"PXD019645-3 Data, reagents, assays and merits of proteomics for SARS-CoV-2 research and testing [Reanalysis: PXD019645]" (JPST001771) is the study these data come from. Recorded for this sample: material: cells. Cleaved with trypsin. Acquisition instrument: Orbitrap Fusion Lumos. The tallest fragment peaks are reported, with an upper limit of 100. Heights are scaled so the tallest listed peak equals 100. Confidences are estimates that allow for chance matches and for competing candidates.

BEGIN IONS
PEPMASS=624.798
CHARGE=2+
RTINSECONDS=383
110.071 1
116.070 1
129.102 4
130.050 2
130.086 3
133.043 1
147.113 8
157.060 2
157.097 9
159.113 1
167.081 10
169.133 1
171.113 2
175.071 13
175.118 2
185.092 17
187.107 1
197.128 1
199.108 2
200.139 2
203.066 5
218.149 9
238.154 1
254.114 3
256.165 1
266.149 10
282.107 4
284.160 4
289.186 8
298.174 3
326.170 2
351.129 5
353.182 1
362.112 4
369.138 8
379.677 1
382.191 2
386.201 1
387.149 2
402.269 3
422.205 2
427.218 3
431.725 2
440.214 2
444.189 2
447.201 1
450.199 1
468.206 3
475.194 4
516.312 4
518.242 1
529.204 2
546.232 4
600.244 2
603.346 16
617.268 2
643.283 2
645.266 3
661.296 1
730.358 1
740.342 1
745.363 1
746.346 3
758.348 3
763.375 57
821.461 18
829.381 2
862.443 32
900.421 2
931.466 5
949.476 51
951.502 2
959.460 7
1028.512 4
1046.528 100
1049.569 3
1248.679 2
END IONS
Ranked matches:
1. DSPSVC[+57.0215]SNLAAK (prob. 99%)
Share of listed intensity explained: 81%
Cleavages seen: 10 of 11
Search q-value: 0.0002
Precursor neutral mass: 1247.581 Da
Fragment matches: 1046.53 (y10); 763.38 (y7); 949.48 (y9); 862.44 (y8); 185.09 (internal SP); 603.35 (y6); 175.07 (a2); 266.15 (internal PSV-H2O); 167.08 (internal SP-H2O); 157.10 (internal SP-CO); 218.15 (y2); 369.14 (b4-H2O); 289.19 (y3); 147.11 (y1); 931.47 (y9-H2O); 203.07 (b2); 129.10 (y1-H2O); 516.31 (y5); 475.19 (internal C[+57.0215]SNL); 282.11 (b3-H2O); 284.16 (internal PSV); 1028.51 (y10-H2O); 362.11 (internal C[+57.0215]SN); 130.09 (y1-NH3); 402.27 (y4); 746.35 (y7-NH3); 468.21 (b5-H2O); 645.27 (internal PSVC[+57.0215]SN); 382.19 (y7²⁺); 387.15 (b4); 444.19 (internal PSVC[+57.0215]); 431.73 (y8²⁺); 200.14 (y2-H2O); 159.11 (internal SV-CO); 256.17 (internal LAA); 187.11 (internal SV); 386.20 (internal SNLA); 133.04 (C(cam) immonium); 745.36 (y7-H2O)